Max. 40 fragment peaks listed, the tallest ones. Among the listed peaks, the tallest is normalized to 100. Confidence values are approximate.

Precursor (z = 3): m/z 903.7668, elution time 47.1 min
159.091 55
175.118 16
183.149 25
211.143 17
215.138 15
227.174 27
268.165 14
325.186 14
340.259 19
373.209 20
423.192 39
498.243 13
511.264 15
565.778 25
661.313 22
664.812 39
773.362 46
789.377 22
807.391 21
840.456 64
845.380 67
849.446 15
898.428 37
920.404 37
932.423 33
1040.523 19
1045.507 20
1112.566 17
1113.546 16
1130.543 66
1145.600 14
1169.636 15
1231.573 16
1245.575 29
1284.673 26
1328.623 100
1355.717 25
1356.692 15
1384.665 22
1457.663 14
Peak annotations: Imm-W (159.091), b2 (215.138), internal PLG (268.165), internal PGGL (325.186), b4 (373.209), y8-H2O²⁺ (423.192), internal PGGLW (511.264), y11²⁺ (565.778), y7 (661.313), b8-H2O (789.377), b8 (807.391), y8-H2O (845.380), y9 (920.404), b12-H2O (1113.546), y11 (1130.543), y12 (1245.575)
Ranking:
1) LTGTDVGYPGGLWFDPLGW[+15.9949]GSGSPEK (confidence 0.40)
Neutral mass: 2708.279 Da

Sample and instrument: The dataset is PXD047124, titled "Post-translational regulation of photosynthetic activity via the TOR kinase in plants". Sample species: Nicotiana benthamiana. Proteins were digested with trypsin. Which instrument and fragmentation? Q Exactive and HCD.